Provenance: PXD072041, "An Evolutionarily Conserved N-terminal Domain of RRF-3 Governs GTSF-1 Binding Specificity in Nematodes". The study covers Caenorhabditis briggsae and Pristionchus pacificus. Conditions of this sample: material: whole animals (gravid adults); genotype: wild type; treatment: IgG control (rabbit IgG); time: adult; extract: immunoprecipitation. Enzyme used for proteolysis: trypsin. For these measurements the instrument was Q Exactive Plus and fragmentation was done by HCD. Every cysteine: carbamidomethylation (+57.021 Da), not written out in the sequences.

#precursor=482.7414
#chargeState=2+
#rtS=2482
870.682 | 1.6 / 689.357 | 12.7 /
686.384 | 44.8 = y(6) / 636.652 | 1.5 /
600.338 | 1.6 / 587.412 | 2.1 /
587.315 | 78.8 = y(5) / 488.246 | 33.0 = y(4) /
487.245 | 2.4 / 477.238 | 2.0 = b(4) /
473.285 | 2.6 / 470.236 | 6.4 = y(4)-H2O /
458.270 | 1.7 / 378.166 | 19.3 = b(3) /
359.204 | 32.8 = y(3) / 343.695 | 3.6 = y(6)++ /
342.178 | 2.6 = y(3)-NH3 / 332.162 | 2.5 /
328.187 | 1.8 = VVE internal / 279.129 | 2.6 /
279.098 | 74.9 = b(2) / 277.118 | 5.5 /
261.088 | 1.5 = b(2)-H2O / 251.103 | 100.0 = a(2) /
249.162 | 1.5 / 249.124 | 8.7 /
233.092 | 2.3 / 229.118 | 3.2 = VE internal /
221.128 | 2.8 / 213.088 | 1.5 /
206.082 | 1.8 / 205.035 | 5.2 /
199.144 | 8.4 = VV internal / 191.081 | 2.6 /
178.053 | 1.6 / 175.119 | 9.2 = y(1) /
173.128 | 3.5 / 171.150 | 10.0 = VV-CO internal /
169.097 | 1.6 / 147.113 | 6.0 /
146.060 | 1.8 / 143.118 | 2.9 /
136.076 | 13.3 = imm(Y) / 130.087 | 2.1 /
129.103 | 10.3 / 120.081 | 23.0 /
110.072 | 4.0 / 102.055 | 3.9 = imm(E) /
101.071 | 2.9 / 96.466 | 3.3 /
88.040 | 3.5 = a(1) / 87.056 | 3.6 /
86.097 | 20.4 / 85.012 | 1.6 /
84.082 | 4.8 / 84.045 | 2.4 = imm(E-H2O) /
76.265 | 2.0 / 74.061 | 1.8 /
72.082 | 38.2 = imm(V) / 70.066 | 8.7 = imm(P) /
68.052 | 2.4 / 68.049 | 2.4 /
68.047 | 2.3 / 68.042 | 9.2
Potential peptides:
1) DYVVEPSR [99%]
Elemental formula: C42H65N11O15 | Calculated monoisotopic mass: 963.4662 Da | Precursor mass error: +2.2 ppm | Bond coverage: 5 of 7 | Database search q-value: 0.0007 | Observed mass: 963.468 Da